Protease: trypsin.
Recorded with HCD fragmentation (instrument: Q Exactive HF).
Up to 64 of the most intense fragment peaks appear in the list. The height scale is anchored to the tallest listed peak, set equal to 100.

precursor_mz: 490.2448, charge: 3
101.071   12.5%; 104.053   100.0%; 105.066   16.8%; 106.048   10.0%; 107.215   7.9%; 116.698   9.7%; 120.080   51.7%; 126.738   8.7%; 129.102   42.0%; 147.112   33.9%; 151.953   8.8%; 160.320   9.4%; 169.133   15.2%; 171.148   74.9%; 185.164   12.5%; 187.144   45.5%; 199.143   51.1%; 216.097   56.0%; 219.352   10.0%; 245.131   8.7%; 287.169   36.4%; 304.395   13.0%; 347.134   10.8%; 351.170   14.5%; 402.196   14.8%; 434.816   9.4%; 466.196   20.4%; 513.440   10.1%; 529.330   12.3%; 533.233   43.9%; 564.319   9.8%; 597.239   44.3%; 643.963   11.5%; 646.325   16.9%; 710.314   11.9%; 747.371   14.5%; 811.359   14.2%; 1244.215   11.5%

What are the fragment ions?
147.112 y1 +K, 351.170 y3 +GM[Oxidation], 466.196 y4 +D, 597.239 y5 +M, 710.314 y6 +L, 811.359 y7 +T, 199.143 b2 +VV, 129.102 y1-H2O, 287.169 y3-CH4SO, 402.196 y4-CH4SO, 533.233 y5-CH4SO, 747.371 y7-CH4SO, 171.148 a2, 216.097 int(SQ), 245.131 int(ML), 101.071 imm. Q, 104.053 imm. M

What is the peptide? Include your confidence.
{"VVSQMLTLMDGM[Oxidation]K": "99%"}

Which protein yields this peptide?
Uncharacterized protein (PCOR1329_LOCUS71602, A0ABN9WXZ5, Prorocentrum cordatum), residues 322 to 334 (other genes whose proteins hold it: 2).

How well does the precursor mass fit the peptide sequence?
The computed m/z is 490.2451; the error is therefore -0.7 ppm.